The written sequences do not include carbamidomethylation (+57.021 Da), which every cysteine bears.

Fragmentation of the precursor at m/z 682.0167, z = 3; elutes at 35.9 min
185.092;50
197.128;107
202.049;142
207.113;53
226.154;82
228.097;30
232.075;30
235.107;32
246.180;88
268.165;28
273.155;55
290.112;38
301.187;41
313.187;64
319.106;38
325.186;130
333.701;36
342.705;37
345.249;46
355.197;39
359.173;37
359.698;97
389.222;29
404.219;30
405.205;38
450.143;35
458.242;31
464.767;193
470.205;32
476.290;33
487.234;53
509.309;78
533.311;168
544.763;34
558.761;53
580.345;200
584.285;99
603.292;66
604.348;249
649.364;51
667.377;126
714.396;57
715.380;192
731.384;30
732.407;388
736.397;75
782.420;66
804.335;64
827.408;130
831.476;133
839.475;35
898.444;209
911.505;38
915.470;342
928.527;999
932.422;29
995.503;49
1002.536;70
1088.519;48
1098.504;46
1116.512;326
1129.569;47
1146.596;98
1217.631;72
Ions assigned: b2 at 185.092, int(PV) at 197.128, int(PK) at 226.154, int(CA) at 232.075, y2 at 246.180, int(PVA) at 268.165, int(AW(diox)) at 290.112, b3 at 313.187, int(ASC) at 319.106, b7-H2O^2 at 325.186, y3 at 345.249, int(PVAS) at 355.197, int(AGMV) at 359.173, b8-H2O^2 at 405.205, int(CAW(diox)) at 450.143, y9^2 at 464.767, y4 at 476.290, b5 at 509.309, y5 at 533.311, b10^2 at 558.761, b6 at 580.345, int(PVQAGM) at 584.285, y6 at 604.348, b7-H2O at 649.364, b7 at 667.377, y7-NH3 at 715.380, y7 at 732.407, b8 at 827.408, y8 at 831.476, b9 at 898.444, y9-NH3 at 911.505, y9 at 928.527, a10 at 1088.519, b10-H2O at 1098.504, b10 at 1116.512, y10-NH3 at 1129.569, y10 at 1146.596, y11 at 1217.631
Possible peptides:
1. SPKPVASCAW(diox)PVQAGMVVK [very likely, 90%]
Molecular formula: C90H146N24O26S2
Theoretical neutral mass: 2043.0282 Da
Share of listed intensity explained: 75%
Bond coverage: 15 of 18
Protein match: NADH-ubiquinone oxidoreductase 78 kDa subunit, mitochondrial (CTHT_0005960, G0RYA1)

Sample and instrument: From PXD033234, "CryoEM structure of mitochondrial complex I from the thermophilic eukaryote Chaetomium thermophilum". The sample derives from Thermochaetoides thermophila. Sample details: material: purified mitochondrial complex I. The peptides come from proteins digested with trypsin. These are HCD spectra acquired on Orbitrap Fusion Lumos.